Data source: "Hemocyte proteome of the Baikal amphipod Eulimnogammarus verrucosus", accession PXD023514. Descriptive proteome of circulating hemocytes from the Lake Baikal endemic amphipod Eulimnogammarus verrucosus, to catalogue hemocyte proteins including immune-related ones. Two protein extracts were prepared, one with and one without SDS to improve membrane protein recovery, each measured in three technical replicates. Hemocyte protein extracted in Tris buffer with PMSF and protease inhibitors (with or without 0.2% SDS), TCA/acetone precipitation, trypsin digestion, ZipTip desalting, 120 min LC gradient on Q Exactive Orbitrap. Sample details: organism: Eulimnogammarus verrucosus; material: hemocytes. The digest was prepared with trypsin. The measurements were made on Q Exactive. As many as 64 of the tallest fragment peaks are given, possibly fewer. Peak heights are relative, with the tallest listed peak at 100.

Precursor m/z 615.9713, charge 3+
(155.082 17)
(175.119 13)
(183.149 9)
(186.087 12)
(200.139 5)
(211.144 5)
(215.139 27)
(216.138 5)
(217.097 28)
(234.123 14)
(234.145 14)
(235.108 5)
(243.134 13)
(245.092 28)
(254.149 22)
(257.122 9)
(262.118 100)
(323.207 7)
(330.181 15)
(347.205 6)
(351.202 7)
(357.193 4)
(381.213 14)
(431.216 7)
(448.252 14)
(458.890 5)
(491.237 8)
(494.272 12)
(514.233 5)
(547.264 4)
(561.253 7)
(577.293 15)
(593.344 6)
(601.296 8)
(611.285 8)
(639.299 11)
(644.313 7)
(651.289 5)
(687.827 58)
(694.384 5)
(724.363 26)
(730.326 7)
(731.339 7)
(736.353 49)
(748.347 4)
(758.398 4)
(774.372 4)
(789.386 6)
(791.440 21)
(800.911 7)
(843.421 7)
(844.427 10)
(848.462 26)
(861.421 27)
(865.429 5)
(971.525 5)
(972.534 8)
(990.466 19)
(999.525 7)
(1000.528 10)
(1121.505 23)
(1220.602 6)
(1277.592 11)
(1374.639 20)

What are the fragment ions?
175.12 = y1 +R; 347.21 = y3 +AT; 448.25 = y4 +T; 577.29 = y5 +E; 724.36 = y6 +F; 861.42 = y7 +H; 431.22 = y7²⁺; 990.47 = y8 +E; 1121.51 = y9 +M; 561.25 = y9²⁺; 1277.59 = y11 +GV; 639.30 = y11²⁺; 1374.64 = y12 +P; 687.83 = y12²⁺; 736.35 = y13²⁺ +P; 491.24 = y13³⁺; 262.12 = b2 +FN; 330.18 = y3-NH3; 245.09 = b2-NH3; 357.19 = b3-H2O; 234.12 = a2; 155.08 = PG internal; 183.15 = LP-CO internal; 211.14 = LP internal; 254.15 = PGV internal; 351.20 = PPGV internal; 514.23 = PGVME internal; 611.29 = PPGVME internal; 651.29 = PGVMEH internal

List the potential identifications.
FNLPPGVMEHFETATR - 99%